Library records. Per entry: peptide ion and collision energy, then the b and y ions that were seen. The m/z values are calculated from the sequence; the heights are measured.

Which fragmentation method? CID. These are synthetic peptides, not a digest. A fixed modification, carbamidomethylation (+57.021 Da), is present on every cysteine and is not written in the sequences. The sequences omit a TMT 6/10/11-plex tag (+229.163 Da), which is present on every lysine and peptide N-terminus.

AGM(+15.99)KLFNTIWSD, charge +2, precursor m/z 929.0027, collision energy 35
725.928 = 100 b9 2+ | 818.968 = 70 b10 2+ | 862.522 = 48 b4
669.386 = 45 b8 2+ | 618.862 = 13 b7 2+ | 561.841 = 5 b6 2+
778.903 = 5 y11 2+ | 882.399 = 3 y7 | 975.606 = 3 b5
1122.675 = 3 b6 | 1236.718 = 3 b7 | 1450.849 = 3 b9
301.207 = 2 b1 | 407.156 = 2 y3 | 1337.765 = 2 b8
1636.929 = 2 b10 | 358.229 = 1 b2 | 505.264 = 1 b3
735.331 = 1 y6 | 1352.741 = 1 y9 | 1556.798 = 1 y11

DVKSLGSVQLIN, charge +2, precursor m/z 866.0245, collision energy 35
686.914 = 100 b9 2+ | 799.998 = 82 b11 2+ | 743.456 = 80 b10 2+
622.884 = 12 b8 2+ | 573.350 = 10 b7 2+ | 673.388 = 8 y6
1244.761 = 8 b8 | 801.523 = 6 b3 | 345.197 = 5 b1
1001.640 = 5 b5 | 529.834 = 3 b6 2+ | 1145.693 = 3 b7
444.266 = 2 b2 | 487.287 = 2 y4 | 888.555 = 2 b4
1058.661 = 2 b6 | 1372.820 = 2 b9 | 1386.852 = 2 y11
1485.904 = 1 b10

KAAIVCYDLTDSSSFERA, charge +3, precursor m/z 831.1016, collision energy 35
690.391 = 100 b8 2+ | 783.363 = 39 y7 | 854.971 = 32 b11 2+
746.934 = 30 b9 2+ | 999.438 = 27 y9 | 556.765 = 24 y10 2+
421.797 = 23 b4 2+ | 898.390 = 23 y8 | 365.255 = 21 b3 2+
1112.522 = 19 y10 | 471.331 = 16 b5 2+ | 551.346 = 16 b6 2+
797.457 = 15 b10 2+ | 1227.549 = 14 y11 | 587.428 = 12 b1
941.655 = 12 b5 | 729.502 = 11 b3 | 842.586 = 9 b4
696.331 = 8 y6 | 1390.612 = 8 y12 | 632.878 = 7 b7 2+
329.736 = 6 b2 2+ | 658.465 = 6 b2 | 775.825 = 6 y13 2+
1550.643 = 6 y13 | 609.299 = 5 y5 | 1123.574 = 5 b16 2+
522.267 = 4 y4 | 1101.685 = 4 b6 | 1649.711 = 4 y14
294.218 = 3 b1 2+ | 614.278 = 3 y11 2+ | 695.810 = 3 y12 2+
985.519 = 3 b14 2+ | 500.223 = 2 y9 2+ | 881.901 = 2 y15 2+
1379.776 = 2 b8 | 449.699 = 1 y8 2+ | 917.420 = 1 y16 2+
1264.749 = 1 b7

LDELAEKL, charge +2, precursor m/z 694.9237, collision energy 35
629.376 = 100 b7 2+ | 458.281 = 52 b2 | 931.566 = 41 y6
587.324 = 28 b3 | 489.360 = 27 y2 | 900.488 = 24 b6
1046.593 = 24 y7 | 802.524 = 23 y5 | 618.402 = 14 y3
689.440 = 14 y4 | 343.254 = 13 b1 | 771.445 = 12 b5
700.408 = 7 b4 | 523.800 = 1 y7 2+

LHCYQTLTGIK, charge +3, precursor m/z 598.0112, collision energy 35
647.429 = 100 y4 | 546.381 = 93 y3 | 573.302 = 67 b7 2+
376.276 = 64 y1 | 623.826 = 58 b8 2+ | 516.760 = 56 b6 2+
652.337 = 51 b9 2+ | 466.237 = 47 b5 2+ | 708.879 = 46 b10 2+
489.360 = 32 y2 | 760.513 = 20 y5 | 861.561 = 14 y6
576.845 = 13 y8 2+ | 495.313 = 9 y7 2+ | 480.313 = 8 b2
803.407 = 7 b4 | 931.466 = 7 b5 | 402.207 = 5 b4 2+
640.344 = 5 b3 | 320.676 = 4 b3 2+ | 324.218 = 3 y4 2+
1032.513 = 3 b6 | 343.254 = 2 b1 | 431.284 = 2 y6 2+
656.860 = 2 y9 2+ | 725.390 = 2 y10 2+ | 989.619 = 2 y7
380.760 = 1 y5 2+ | 1145.598 = 1 b7

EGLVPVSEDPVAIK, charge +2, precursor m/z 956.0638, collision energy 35
756.518 = 100 y5 | 1283.741 = 98 y10 | 628.387 = 80 b4
1155.609 = 73 b9 | 529.318 = 50 b3 | 560.397 = 13 y3
376.276 = 12 y1 | 416.234 = 12 b2 | 1087.620 = 10 y8
1382.809 = 10 y11 | 489.360 = 9 y2 | 824.508 = 9 b6
1535.852 = 9 b13 | 871.545 = 8 y6 | 359.213 = 6 b1
1040.583 = 6 b8 | 1351.731 = 6 b11 | 1422.768 = 6 b12
1552.915 = 5 y13 | 911.540 = 3 b7 | 1000.588 = 3 y7
642.374 = 2 y10 2+ | 725.440 = 2 b5 | 1186.688 = 2 y9
1495.893 = 1 y12

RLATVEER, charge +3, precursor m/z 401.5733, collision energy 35
450.279 = 100 b6 2+ | 514.801 = 59 b7 2+ | 304.162 = 44 y2
175.119 = 36 y1 | 386.271 = 30 b1 | 336.224 = 9 b4 2+
433.204 = 9 y3 | 532.273 = 6 y4 | 193.639 = 4 b1 2+
499.355 = 4 b2 | 570.393 = 4 b3 | 633.320 = 4 y5
266.640 = 3 y4 2+ | 285.700 = 3 b3 2+ | 352.682 = 3 y6 2+
250.181 = 2 b2 2+ | 317.164 = 2 y5 2+ | 409.224 = 1 y7 2+
704.357 = 1 y6 | 817.441 = 1 y7 | 899.551 = 1 b6

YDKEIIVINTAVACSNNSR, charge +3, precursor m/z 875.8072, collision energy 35
660.402 = 100 b7 2+ | 716.944 = 84 b8 2+ | 808.337 = 50 y7
610.868 = 42 b6 2+ | 860.008 = 42 b11 2+ | 773.966 = 38 b9 2+
907.405 = 38 y8 | 1193.533 = 36 y11 | 554.326 = 34 b5 2+
824.490 = 31 b10 2+ | 909.542 = 30 b12 2+ | 945.061 = 28 b13 2+
737.299 = 25 y6 | 497.784 = 23 b4 2+ | 978.442 = 23 y9
1306.617 = 20 y12 | 1079.490 = 19 y10 | 1059.581 = 16 y17 2+
508.260 = 13 b2 | 577.269 = 10 y5 | 816.430 = 9 y15 2+
1405.685 = 9 y13 | 540.249 = 8 y10 2+ | 376.194 = 7 y3
703.346 = 7 y13 2+ | 1125.614 = 7 b16 2+ | 1220.729 = 7 b6
597.270 = 6 y11 2+ | 1025.076 = 6 b14 2+ | 1319.797 = 6 b7
865.518 = 5 b3 | 1518.769 = 5 y14 | 490.237 = 4 y4
653.812 = 4 y12 2+ | 1068.592 = 4 b15 2+ | 1182.635 = 4 b17 2+
1432.882 = 4 b8 | 1107.645 = 3 b5 | 393.234 = 2 b1
433.263 = 2 b3 2+ | 454.206 = 2 y8 2+ | 759.888 = 2 y14 2+
1117.094 = 2 y18 2+ | 1631.853 = 2 y15 | 489.725 = 1 y9 2+
880.952 = 1 y16 2+

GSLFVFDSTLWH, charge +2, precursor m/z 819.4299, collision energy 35
1296.704 = 100 b10 | 995.540 = 99 b7 | 733.445 = 83 b5
1482.783 = 81 b11 | 634.376 = 41 b4 | 643.320 = 38 y5
1183.620 = 36 b9 | 342.156 = 35 y2 | 880.513 = 23 b6
1082.572 = 13 b8 | 905.415 = 11 y7 | 487.308 = 10 b3
758.347 = 8 y6 | 455.240 = 7 y3 | 1004.484 = 5 y8
374.224 = 4 b2 | 1151.552 = 4 y9 | 556.288 = 3 y4
287.192 = 1 b1 | 1264.636 = 1 y10

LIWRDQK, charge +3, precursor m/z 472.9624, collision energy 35
457.276 = 100 b5 2+ | 456.338 = 67 b2 | 376.276 = 48 y1
504.334 = 46 y2 | 537.817 = 45 y6 2+ | 619.361 = 35 y3
399.763 = 31 b4 2+ | 343.254 = 24 b1 | 642.418 = 20 b3
521.306 = 16 b6 2+ | 481.274 = 10 y5 2+ | 310.184 = 5 y3 2+
388.235 = 5 y4 2+ | 913.546 = 2 b5

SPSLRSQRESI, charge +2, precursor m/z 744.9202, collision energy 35
679.373 = 100 b10 2+ | 635.857 = 46 b9 2+ | 571.336 = 42 b8 2+
719.368 = 18 y6 | 586.823 = 17 y10 2+ | 317.202 = 13 b1
614.371 = 9 b4 | 770.472 = 9 b5 | 1172.638 = 7 y10
632.336 = 5 y5 | 501.287 = 4 b3 | 504.278 = 4 y4
875.469 = 4 y7 | 985.563 = 4 b7 | 857.504 = 3 b6
385.740 = 1 b5 2+ | 494.780 = 1 y8 2+ | 538.296 = 1 y9 2+
988.553 = 1 y8

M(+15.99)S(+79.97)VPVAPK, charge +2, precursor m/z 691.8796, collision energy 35
643.434 = 100 y4 | 740.487 = 26 y5 | 473.328 = 12 y2
839.555 = 9 y6 | 544.366 = 6 y3 | 910.431 = 4 b6
376.276 = 2 y1 | 377.206 = 2 b1

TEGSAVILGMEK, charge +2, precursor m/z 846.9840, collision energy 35
774.419 = 100 b6 | 693.380 = 95 y4 | 806.464 = 83 y5
887.504 = 78 b7 | 919.548 = 75 y6 | 675.351 = 65 b5
1000.588 = 55 b8 | 1233.707 = 41 y10 | 376.276 = 36 y1
1018.617 = 34 y7 | 460.260 = 29 b2 | 604.314 = 27 b4
1317.692 = 25 b11 | 505.318 = 21 y2 | 1057.609 = 20 b9
1089.654 = 19 y8 | 636.359 = 16 y3 | 1362.750 = 16 y11
331.218 = 11 b1 | 1188.650 = 11 b10 | 1176.686 = 10 y9
517.282 = 9 b3

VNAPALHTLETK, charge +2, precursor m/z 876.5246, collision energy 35
1238.731 = 100 y9 | 957.557 = 63 y6 | 514.319 = 60 b3
443.282 = 58 b2 | 820.498 = 58 y5 | 795.493 = 54 b6
477.323 = 44 y2 | 682.409 = 32 b5 | 719.450 = 32 y4
606.366 = 31 y3 | 1275.726 = 30 b10 | 932.552 = 29 b7
1423.811 = 26 y11 | 329.239 = 23 b1 | 376.276 = 19 y1
1070.641 = 19 y7 | 712.409 = 18 y11 2+ | 1309.768 = 17 y10
1033.599 = 14 b8 | 619.869 = 13 y9 2+ | 1146.683 = 12 b9
611.371 = 10 b4 | 1141.678 = 8 y8 | 655.388 = 6 y10 2+
1376.774 = 6 b11 | 517.303 = 4 b8 2+ | 638.367 = 4 b10 2+
466.779 = 2 b7 2+ | 479.282 = 2 y6 2+ | 688.890 = 2 b11 2+